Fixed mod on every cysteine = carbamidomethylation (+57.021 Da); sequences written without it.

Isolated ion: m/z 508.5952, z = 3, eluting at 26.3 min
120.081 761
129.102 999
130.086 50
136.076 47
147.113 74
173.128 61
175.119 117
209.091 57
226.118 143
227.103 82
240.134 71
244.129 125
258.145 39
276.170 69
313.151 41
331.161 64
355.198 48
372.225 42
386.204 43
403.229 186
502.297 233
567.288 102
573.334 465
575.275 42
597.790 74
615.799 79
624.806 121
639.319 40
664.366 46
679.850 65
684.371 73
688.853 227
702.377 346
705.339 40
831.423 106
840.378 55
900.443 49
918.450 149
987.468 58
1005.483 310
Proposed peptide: FKDKSSEEAVREV
Reliability: confident
Molecular formula: C65H106N18O24
Theoretical neutral mass: 1522.7627 Da
Precursor error: +0.7 ppm
Cleavages seen: 10 of 12
Protein match: Tubulin polymerization-promoting protein (TPPP, O94811)
Matched peaks: 120.08: imm(F), 573.33: y5+, 702.38: y6+, 1005.48: y9+, 502.30: y4+, 688.85: y12++, 403.23: y3+, 918.45: y8+, 244.13: int(KD), 624.81: y11++, 831.42: y7+, 567.29: y10++, 615.80: y11-H2O++, 684.37: y6-H2O+, 276.17: b2+, 679.85: y12-H2O++, 331.16: int(DKS), 987.47: y9-H2O+, 900.44: y8-H2O+, 386.20: y3-NH3+, 372.23: int(KDK), 313.15: int(DKS-H2O)

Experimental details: The sample was sourced from Homo sapiens. The sample: clinical group: histologically normal; time: adult; material: frontal cortex; extract: basic reversed-phase peptide fractionation; method: basic reversed-phase fractionation, LTQ Orbitrap Elite; fraction: 05. Fragmentation type: HCD.